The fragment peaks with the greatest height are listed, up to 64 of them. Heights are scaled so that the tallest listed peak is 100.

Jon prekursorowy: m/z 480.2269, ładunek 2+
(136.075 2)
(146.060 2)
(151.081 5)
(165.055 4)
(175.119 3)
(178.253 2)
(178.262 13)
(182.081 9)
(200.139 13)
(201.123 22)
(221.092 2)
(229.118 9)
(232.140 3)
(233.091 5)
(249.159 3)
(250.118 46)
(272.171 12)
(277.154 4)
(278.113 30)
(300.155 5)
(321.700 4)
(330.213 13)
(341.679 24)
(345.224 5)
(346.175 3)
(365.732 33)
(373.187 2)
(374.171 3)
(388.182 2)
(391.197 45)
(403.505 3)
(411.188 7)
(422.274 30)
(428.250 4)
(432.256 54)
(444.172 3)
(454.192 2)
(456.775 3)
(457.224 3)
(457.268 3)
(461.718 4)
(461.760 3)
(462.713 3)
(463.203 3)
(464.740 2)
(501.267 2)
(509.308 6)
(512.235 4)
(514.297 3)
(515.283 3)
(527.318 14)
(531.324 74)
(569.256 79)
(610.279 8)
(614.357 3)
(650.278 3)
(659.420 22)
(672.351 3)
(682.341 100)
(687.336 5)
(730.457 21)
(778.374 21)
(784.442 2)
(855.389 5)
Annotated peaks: 136.075 = imm Y, 182.081 = y1, 249.159 = int(YI-28), 250.118 = a2, 277.154 = int(YI), 278.113 = b2, 373.187 = b3-18, 374.171 = b3-17, 388.182 = int(GSDK), 391.197 = b3, 512.235 = y4, 569.256 = y5, 650.278 = b6, 682.341 = y6, 778.374 = b7
Candidates:
1. NYIGSDKY	99%
Modifications: none | Calculated monoisotopic mass: 958.4396 Da | Bonds covered: 5 of 7 | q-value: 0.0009 | Order not fixed by the main ion series: N1-Y2, S5-D6

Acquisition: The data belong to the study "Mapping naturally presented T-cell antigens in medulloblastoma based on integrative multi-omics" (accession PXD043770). Biological source: Homo sapiens. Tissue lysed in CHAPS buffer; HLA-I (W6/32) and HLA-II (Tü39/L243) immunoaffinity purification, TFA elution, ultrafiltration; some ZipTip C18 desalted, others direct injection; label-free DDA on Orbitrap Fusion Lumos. The sample: material: brain tumor tissue; clinical group: medulloblastoma; extract: HLA class I immunoprecipitation (W6/32). There was no protease digestion in this experiment. Fragmentation by CID; spectra measured on Orbitrap Fusion Lumos.